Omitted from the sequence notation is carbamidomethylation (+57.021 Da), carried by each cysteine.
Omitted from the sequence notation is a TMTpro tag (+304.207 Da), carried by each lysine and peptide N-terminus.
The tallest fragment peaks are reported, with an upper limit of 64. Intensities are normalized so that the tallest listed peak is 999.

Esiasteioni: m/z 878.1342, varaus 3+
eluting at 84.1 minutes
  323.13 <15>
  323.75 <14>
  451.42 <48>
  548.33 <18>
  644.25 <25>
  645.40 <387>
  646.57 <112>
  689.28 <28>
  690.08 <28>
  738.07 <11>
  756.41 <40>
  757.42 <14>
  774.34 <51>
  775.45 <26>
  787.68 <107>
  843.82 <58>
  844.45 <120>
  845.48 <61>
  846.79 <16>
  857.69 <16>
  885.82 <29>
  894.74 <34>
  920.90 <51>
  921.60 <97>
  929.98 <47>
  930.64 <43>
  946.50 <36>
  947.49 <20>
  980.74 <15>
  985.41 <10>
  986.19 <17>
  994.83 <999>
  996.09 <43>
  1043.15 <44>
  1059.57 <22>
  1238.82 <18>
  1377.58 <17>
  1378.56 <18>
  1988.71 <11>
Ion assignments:
m/z 451.42: y1 +K
m/z 548.33: y2 +P
m/z 645.40: y3 +P
m/z 774.34: y4 +E
m/z 946.50: y6 +TA
m/z 1059.57: y7 +L
m/z 1377.58: b8
m/z 689.28: b8++
m/z 787.68: b10++ +PV
m/z 843.82: b11++ +L
m/z 894.74: b12++ +T
m/z 994.83: b14++ +AE
m/z 1043.15: b15++ +P
m/z 920.90: b13-H2O++
m/z 921.60: b13-NH3++
m/z 646.57: y3 13C
m/z 775.45: y4 13C
m/z 947.49: y6 13C
m/z 1378.56: b8 13C
ID: QWHQEGCFPVLTAEPPK (99%)
Modified residues: only the fixed ones
Elemental formula: C108[13C]14H184N26[15N]4O32S
Calculated monoisotopic mass: 2631.3765 Da
Precursor error: +1.6 ppm
Cleavages seen: 8 of 16
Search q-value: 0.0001
Protein match: Beta-crystallin B1 (Crybb1, Q9WVJ5)
Protein positions: 234-250

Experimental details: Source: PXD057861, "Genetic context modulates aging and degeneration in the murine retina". Organism(s): Mus musculus. Experimental condition: material: retina; mixed conditions: nine mouse strains at 4, 12 and 18 months, both sexes, plus pooled carrier channel. Digested with trypsin. Spectra were recorded on Orbitrap Eclipse using CID fragmentation. Fragment m/z values are accurate only to about 0.5.